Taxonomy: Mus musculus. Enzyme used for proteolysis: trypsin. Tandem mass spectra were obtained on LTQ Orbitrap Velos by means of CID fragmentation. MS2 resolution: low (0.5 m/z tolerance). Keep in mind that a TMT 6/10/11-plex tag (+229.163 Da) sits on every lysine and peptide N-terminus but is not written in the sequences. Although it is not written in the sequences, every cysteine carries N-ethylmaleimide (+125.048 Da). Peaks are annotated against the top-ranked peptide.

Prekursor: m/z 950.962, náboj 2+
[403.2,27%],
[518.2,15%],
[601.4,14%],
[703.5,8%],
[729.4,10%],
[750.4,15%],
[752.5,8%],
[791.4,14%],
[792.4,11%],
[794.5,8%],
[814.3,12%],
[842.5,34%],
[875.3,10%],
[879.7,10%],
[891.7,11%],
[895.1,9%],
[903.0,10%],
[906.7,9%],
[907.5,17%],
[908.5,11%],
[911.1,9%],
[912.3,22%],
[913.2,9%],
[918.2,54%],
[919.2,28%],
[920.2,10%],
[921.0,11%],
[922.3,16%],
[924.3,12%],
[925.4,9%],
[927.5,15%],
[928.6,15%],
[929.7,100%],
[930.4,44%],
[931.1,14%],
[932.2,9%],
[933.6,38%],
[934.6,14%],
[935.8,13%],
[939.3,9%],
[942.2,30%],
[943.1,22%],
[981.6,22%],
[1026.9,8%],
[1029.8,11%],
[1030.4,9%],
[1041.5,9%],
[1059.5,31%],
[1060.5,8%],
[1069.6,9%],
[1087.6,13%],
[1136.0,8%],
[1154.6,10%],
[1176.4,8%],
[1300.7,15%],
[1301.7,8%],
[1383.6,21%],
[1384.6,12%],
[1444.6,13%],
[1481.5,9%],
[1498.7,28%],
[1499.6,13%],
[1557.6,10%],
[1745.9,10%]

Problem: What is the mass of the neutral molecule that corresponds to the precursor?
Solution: The m/z less the proton mass (1.00728), all multiplied by 2, is 1899.909 Da.

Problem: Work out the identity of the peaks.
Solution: {"403.2": "y3+", "518.2": "y4+", "1087.6": "y9+", "1444.6": "y11+", "1557.6": "y12+", "814.3": "b4+", "927.5": "b5+", "1041.5": "b6+", "1154.6": "b7+", "1383.6": "b9+", "1498.7": "b10+", "942.2": "parent-H2O++", "1384.6": "b9+ iso1", "1499.6": "b10+ iso1"}

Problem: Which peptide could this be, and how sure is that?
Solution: {"NLCEININDDMPR": 0.99}

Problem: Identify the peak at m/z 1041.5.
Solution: The peak at m/z 1041.5 is the ion b6+, which here means the first 6 residues (NLCEIN), charge 1+.

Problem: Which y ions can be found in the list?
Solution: y3, y4, y9, y11 and y12.

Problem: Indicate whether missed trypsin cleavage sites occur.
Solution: Missed cleavages: none.